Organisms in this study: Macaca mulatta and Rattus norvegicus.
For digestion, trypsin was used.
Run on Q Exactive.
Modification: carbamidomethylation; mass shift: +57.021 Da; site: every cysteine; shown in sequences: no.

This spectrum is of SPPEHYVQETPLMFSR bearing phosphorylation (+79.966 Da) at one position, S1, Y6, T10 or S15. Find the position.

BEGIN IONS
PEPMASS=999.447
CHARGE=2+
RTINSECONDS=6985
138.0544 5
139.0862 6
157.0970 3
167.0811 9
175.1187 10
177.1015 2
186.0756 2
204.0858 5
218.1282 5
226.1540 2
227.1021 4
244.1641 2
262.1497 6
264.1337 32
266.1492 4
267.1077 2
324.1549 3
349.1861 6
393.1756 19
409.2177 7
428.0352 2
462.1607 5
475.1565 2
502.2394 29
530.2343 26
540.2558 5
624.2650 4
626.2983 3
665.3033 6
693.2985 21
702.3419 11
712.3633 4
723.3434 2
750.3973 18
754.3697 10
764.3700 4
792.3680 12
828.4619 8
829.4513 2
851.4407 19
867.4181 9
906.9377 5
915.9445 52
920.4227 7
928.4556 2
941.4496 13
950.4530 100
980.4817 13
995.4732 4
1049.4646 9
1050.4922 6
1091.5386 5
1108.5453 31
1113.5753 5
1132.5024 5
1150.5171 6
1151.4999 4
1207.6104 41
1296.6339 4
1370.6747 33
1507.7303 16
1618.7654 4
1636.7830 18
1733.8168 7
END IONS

The peptide is S[Phospho]PPEHYVQETPLMFSR, with the modification on S1. Agreement with y15(2+) at 915.9445, y11 at 1370.6747 and y13 at 1636.7830 is found for S1 but not for Y6. S1, not T10, is consistent with y15(2+) at 915.9445, y10 at 1207.6104 and y11 at 1370.6747. S1 accounts for y15(2+) at 915.9445, y10 at 1207.6104 and y11 at 1370.6747, which S15 cannot do.

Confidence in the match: 0.99
Marked peaks:
y1 175.1187
y2 262.1497
y3 409.2177
y4 540.2558
y6 750.3973
y7 851.4407
y8 980.4817
y9 1108.5453
y10 1207.6104
y11 1370.6747
y12 1507.7303
y12(2+) 754.3697
y13 1636.7830
y14 1733.8168
y14(2+) 867.4181
y15(2+) 915.9445
y13-H2O 1618.7654
y15-H2O(2+) 906.9377
b2-H3PO4 167.0811
b3-H3PO4 264.1337
b4-H3PO4 393.1756
b5-H3PO4 530.2343
b6-H3PO4 693.2985
b7-H3PO4 792.3680
b8-H3PO4 920.4227
b9-H3PO4 1049.4646
b10-H3PO4 1150.5171
precursor-H3PO4(2+) 950.4530
int(PE) 227.1021
int(EH) 267.1077
int(PPE) 324.1549
int(PPEHYV) 723.3434